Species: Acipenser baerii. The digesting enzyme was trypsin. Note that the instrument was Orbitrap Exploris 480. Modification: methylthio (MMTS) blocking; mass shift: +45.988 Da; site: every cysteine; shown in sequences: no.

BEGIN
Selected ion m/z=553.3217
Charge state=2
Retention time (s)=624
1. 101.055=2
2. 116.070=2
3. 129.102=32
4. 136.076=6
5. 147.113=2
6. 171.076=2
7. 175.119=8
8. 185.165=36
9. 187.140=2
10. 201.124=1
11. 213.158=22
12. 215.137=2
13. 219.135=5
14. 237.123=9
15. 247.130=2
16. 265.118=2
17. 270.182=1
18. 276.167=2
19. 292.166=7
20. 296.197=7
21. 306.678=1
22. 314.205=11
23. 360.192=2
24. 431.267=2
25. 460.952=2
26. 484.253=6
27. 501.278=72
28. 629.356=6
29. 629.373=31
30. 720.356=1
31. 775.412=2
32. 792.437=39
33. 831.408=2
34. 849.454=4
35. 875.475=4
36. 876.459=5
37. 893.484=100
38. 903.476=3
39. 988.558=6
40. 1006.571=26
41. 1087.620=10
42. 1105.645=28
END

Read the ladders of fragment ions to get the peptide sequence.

Charge 2+ and m/z 553.3217 put the neutral mass of the precursor at 1104.629 Da.

y-ion ladder, read starting at the C-terminus, from H2O plus a proton (19.018):
y1 175.119: +156.101 = R
y? 501.278: +326.159 = residues not identified by this step
y? 629.373: +128.095 = K
y? 792.437: +163.064 = Y
y? 893.484: +101.047 = T
y? 1006.571: +113.087 = L/I
Mass difference, last y ion to MH+: 99.07 = V

The b ions, taken from the N-terminus, build up from a proton (1.007):
b2 213.158: +212.151 = possibly L/I + V
b3 314.205: +101.047 = T

Reading, N- to C-terminus: VLTYK<326.159>R (unresolved stretches are given as masses). L stands for leucine or isoleucine, which have the same mass.

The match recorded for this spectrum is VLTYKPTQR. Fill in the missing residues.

Gap 326.159 -> PTQ (326.159)
Total: 1104.629 Da calculated, 1104.629 Da from the precursor.

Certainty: high, 98%
Peaks accounted for: 136.076: imm(Y) | 175.119: y1 | 185.165: a2 | 213.158: b2 | 215.137: int. LT | 237.123: int. TY-CO | 265.118: int. TY | 292.166: int. YK | 296.197: b3-H2O | 306.678: y5-NH3++ | 314.205: b3 | 484.253: y4-NH3 | 501.278: y4 | 629.373: y5 | 775.412: y6-NH3 | 792.437: y6 | 875.475: y7-H2O | 876.459: y7-NH3 | 893.484: y7 | 988.558: y8-H2O | 1006.571: y8